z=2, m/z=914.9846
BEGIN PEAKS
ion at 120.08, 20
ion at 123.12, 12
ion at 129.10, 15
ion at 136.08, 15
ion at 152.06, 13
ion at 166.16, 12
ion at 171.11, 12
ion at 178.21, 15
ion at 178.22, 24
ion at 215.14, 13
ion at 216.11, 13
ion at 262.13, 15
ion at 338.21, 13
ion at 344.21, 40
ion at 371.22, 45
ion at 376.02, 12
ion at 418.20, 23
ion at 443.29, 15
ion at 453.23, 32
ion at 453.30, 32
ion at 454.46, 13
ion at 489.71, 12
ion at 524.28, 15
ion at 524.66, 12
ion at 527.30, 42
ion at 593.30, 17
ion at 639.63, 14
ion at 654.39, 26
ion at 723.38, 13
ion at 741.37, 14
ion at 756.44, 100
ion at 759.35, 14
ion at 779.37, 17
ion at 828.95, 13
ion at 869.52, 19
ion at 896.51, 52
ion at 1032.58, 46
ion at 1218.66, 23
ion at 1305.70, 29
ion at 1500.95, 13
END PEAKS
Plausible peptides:
1. [Gln->pyro-Glu]-QLLDASWYLPKLGRDA	99%
Modifications: cyclisation to pyroglutamate on the N-terminus
Precursor mass error: +1.5 ppm
Bond coverage: 8 of 15
Observed mass: 1827.955 Da
Order not shown by the fragments: Q1-L3, P10-L12, G13-A16
Peak annotations:
Imm-Y: 136.08
b3: 338.21
y4: 418.20
b4: 453.23
b5: 524.28
b6-H2O: 593.30
y7: 756.44
b7-H2O: 779.37
y8: 869.52
y9: 1032.58
y10: 1218.66
y11: 1305.70

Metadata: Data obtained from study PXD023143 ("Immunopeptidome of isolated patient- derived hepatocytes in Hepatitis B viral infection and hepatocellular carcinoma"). Sample from Homo sapiens. Was there a digestion step? No, the peptides were measured without protease treatment. Fragmentation by HCD; spectra measured on Orbitrap Fusion Lumos.